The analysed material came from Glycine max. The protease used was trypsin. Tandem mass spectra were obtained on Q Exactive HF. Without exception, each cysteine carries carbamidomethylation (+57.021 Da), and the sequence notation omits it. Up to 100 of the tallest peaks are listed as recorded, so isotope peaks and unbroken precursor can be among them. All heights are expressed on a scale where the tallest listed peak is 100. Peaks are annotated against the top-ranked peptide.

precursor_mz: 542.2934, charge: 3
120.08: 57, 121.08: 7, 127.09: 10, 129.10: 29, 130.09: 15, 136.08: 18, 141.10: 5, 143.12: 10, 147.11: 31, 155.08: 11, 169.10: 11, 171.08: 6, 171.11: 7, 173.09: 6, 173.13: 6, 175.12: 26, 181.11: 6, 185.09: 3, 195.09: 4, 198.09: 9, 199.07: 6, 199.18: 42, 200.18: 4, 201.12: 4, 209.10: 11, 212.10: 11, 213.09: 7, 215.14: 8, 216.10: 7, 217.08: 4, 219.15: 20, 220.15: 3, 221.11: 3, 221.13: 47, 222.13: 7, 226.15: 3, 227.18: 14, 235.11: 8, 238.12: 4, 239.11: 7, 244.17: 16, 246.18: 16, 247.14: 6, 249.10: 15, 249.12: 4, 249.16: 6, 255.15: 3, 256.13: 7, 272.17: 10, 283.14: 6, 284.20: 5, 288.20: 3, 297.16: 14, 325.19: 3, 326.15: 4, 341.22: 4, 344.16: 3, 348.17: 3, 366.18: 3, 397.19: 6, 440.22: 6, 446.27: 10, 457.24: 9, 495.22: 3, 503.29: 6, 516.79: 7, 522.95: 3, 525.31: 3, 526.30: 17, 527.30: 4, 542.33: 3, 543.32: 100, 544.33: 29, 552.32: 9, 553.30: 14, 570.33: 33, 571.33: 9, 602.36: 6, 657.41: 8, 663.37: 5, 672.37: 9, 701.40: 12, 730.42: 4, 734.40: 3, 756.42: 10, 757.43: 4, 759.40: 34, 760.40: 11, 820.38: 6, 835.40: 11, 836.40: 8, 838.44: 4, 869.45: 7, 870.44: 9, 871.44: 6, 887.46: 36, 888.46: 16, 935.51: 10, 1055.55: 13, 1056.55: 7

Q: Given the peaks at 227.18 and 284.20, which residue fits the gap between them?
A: gap=57.02; residue=glycine (G); residue mass=57.02

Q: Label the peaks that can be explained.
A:
175.12 → y(1)
288.20 → y(2)
446.27 → y(4)
272.17 → y(5)++
672.37 → y(6)
759.40 → y(7)
887.46 → y(8)
1055.55 → y(10)
227.18 → b(2)
284.20 → b(3)
570.33 → b(6)
526.30 → y(5)-NH3
869.45 → y(8)-H2O
870.44 → y(8)-NH3
552.32 → b(6)-H2O
553.30 → b(6)-NH3
199.18 → a(2)
542.33 → a(6)
238.12 → int. PGT-H2O
256.13 → int. PGT
297.16 → int. PAQ
344.16 → int. GATN
200.18 → a(2) 13C
527.30 → y(5)-NH3 13C
571.33 → b(6) 13C
760.40 → y(7) 13C
871.44 → y(8)-NH3 13C
888.46 → y(8) 13C
1056.55 → y(10) 13C

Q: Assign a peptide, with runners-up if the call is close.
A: IIGATNPAQSEPGTIR [near certain]

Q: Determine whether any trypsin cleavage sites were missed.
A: No missed sites.

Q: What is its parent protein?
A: Nucleoside diphosphate kinase 1 (Q39839), residues 88 to 103; the same sequence is also encoded elsewhere (other genes: 4).

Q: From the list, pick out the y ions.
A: y1, y2, y4, y5, y6, y7, y8 and y10.

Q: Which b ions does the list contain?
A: b2, b3 and b6.